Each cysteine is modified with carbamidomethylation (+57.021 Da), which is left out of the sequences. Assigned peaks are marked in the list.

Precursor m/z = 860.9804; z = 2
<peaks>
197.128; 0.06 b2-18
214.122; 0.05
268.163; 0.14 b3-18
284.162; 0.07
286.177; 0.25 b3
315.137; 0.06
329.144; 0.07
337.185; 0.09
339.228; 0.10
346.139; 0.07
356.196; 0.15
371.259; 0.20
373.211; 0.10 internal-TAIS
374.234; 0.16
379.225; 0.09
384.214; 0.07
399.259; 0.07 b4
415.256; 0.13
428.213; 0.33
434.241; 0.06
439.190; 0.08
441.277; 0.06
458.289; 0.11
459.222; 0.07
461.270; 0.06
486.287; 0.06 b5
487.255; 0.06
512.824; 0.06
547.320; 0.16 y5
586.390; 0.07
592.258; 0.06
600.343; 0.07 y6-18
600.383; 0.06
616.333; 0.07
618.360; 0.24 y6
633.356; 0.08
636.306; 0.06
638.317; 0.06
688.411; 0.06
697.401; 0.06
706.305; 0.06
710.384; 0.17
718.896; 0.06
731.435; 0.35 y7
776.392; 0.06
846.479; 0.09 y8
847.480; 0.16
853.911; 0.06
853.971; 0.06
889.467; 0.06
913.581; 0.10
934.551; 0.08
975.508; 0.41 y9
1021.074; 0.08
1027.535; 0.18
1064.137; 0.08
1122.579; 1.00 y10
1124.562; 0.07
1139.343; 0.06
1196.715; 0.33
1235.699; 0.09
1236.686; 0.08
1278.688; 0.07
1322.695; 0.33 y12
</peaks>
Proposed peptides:
1) LTAISLFEDLATLTGR (confidence 0.99)
Mods: none
Matched intensity: 42%
Bonds covered: 9 of 15
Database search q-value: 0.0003
Taxon: Mus musculus
Observed mass: 1719.946 Da
Residues the ladder does not order: L1-A3, T12-R16

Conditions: The material is from Mus musculus. Experimental condition: material: sperm from caudal epididymis; time: 8 weeks old; multiplexed genotypes: Tmem232 knockout and wild type. Protease for the digest: trypsin. The data come from timsTOF Pro. Processing: isotope clusters collapsed and converted to charge 1; other peaks left as measured.